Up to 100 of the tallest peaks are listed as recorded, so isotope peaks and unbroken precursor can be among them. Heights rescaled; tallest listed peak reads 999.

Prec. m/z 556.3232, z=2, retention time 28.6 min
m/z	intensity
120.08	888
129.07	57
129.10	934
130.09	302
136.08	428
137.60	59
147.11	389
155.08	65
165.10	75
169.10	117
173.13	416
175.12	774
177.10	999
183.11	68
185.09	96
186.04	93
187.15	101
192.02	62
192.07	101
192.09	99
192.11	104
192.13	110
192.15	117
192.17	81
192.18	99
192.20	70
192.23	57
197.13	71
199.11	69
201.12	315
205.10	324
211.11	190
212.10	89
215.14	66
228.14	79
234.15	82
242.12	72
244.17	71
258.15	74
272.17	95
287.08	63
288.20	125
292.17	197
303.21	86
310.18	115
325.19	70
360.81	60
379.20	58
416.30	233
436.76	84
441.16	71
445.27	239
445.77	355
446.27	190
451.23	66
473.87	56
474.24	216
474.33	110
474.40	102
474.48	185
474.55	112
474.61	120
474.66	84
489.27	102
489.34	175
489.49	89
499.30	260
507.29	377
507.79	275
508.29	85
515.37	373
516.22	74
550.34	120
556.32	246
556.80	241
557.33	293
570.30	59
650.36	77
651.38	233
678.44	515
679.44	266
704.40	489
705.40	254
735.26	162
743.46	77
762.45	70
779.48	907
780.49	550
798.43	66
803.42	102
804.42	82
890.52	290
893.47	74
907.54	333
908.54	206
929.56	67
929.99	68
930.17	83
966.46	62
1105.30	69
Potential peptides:
  GFQTYVLRK (secure)
Molecular formula: C52H82N14O13; Monoisotopic mass: 1110.6186 Da; Error: +11.9 ppm; Share of listed intensity explained: 46%; Taxon: Homo sapiens
Explained peaks: 120.08 imm. F | 129.10 y1-18 | 130.09 y1-17 | 136.08 imm. Y | 147.11 y1 | 177.10 a2 | 205.10 b2 | 303.21 y2 | 416.30 y3 | 445.27 y7-18(2+) | 445.77 y7-17(2+) | 446.27 y7-17(2+) isotope | 515.37 y4 | 678.44 y5 | 679.44 y5 isotope | 762.45 y6-17 | 779.48 y6 | 780.49 y6 isotope | 890.52 y7-17 | 907.54 y7 | 908.54 y7 isotope

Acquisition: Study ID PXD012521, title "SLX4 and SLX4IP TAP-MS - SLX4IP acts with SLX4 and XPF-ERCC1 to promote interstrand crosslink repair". The origin of the sample is Homo sapiens. Sample details: strain: HEK293T; material: cells; treatment: untreated; extract: tandem affinity purification (streptavidin and S-protein beads). enzyme=trypsin. Instrument: Q Exactive; fragmentation: HCD.